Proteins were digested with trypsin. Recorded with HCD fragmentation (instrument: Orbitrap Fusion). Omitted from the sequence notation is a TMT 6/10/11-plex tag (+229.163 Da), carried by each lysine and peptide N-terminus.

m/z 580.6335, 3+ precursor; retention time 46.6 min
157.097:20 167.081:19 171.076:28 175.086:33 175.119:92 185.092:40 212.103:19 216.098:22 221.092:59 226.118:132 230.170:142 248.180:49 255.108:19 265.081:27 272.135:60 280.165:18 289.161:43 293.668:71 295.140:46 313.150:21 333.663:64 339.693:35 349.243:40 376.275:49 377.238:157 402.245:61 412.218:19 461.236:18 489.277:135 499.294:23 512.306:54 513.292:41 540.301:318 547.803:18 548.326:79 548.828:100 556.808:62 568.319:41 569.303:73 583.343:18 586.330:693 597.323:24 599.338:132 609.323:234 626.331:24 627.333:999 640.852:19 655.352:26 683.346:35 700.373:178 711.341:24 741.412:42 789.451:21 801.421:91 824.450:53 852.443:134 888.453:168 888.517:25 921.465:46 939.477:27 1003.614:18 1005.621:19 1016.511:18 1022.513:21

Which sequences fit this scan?
FYSPQSTNPSINR
Conf.: 0.99

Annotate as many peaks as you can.
int(SP-28) 157.097
int(SP-18) 167.081
y1 175.119
int(SP) 185.092
int(NP) 212.103
int(QS) 216.098
int(PQ) 226.118
tag ion 230.170
y2-17 272.135
y2 289.161
y5^2+ 293.668
int(SPQ-18) 295.140
int(SPQ) 313.150
a1 349.243
b1 377.238
y3 402.245
int(NPSI) 412.218
y4 489.277
a2 512.306
b2 540.301
y5-18 568.319
y5-17 569.303
y5 586.330
a3 599.338
b3-18 609.323
b3 627.333
y6-17 683.346
y6 700.373
y7 801.421
a5 824.450
b5 852.443
y8 888.453
b6-18 921.465
b6 939.477
y9 1016.511
b7-18 1022.513